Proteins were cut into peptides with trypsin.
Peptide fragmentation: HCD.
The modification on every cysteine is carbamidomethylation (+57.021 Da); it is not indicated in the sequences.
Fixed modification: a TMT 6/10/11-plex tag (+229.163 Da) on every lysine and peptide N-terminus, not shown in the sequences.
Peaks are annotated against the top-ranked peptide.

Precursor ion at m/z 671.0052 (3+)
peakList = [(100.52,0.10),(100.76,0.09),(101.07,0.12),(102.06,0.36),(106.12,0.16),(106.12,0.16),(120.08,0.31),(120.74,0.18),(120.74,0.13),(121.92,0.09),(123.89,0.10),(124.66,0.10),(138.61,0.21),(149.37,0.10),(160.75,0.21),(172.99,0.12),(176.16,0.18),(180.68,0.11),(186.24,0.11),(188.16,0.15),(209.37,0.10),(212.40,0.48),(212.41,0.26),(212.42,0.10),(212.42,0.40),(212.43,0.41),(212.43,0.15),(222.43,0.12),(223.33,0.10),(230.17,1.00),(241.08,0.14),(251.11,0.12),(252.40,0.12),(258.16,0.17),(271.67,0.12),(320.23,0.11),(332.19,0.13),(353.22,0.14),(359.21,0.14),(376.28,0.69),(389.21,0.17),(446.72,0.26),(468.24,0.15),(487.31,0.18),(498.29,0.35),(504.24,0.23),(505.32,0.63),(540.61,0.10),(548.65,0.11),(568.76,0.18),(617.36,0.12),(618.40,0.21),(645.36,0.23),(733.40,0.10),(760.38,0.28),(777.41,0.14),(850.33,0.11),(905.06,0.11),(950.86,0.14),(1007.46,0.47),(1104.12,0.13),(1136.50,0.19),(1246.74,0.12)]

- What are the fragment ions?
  {"y1": 376.28, "y2": 505.32, "y3": 618.40, "b1": 359.21, "b2++": 258.16, "b4": 777.41, "b4++": 389.21, "b5++": 446.72, "b6": 1007.46, "b6++": 504.24, "b7": 1136.50, "b7++": 568.76, "y2-H2O": 487.31, "b2-NH3": 498.29, "b3-NH3": 645.36, "b4-NH3": 760.38, "imm. Q": 101.07, "imm. E": 102.06, "imm. F": 120.08, "intact tag": 230.17}

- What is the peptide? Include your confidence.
  ERFDDDEEQLEK (almost certain, 99%)

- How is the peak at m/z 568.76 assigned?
  That's b7++ at m/z 568.76, in other words the first 7 residues (ERFDDDE), charge 2+.

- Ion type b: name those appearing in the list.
  b1, b2, b4, b5, b6 and b7.

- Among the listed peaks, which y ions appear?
  y1, y2 and y3.

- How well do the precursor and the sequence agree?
  Calculation gives m/z 671.0055, hence an error of -0.5 ppm.